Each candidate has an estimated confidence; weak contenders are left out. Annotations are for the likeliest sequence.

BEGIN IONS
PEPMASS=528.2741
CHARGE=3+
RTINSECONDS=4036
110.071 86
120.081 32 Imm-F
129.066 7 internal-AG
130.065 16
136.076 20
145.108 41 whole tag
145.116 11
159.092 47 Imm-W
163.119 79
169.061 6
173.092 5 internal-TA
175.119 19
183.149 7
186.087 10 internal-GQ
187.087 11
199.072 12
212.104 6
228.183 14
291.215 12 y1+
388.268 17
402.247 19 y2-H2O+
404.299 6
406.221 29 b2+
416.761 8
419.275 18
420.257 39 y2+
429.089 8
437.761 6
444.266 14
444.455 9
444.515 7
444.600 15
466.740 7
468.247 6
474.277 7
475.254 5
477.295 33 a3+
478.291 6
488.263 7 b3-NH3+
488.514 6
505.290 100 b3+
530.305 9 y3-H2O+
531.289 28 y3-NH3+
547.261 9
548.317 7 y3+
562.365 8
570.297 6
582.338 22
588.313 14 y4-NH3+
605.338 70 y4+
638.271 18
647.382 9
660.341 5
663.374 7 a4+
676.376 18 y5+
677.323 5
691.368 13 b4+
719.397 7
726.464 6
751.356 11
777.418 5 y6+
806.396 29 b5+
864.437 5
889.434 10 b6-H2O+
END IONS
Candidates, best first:
* [iTRAQ4plex]-FNVWDTAGQEK[iTRAQ4plex] (0.99)
Formula: C66[13C]6H107N17[15N]2O21 | Theoretical neutral mass: 1581.8031 Da | Mass error: -1.7 ppm | Explained intensity: 52% | Backbone bonds with an ion: 9 of 10 | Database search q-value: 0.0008 | Species: Homo sapiens | Measured neutral mass: 1581.800 Da | Stretches of unproven order: F1-N2

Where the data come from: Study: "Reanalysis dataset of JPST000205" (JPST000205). Taxon: Homo sapiens. Sample details: strain: HCT116; material: cells; health: colorectal cancer; itraq mix: metastatic clone (116, 117) vs non-metastatic parent clone (114, 115). Digestion was done with trypsin. Spectra from LTQ Orbitrap Velos.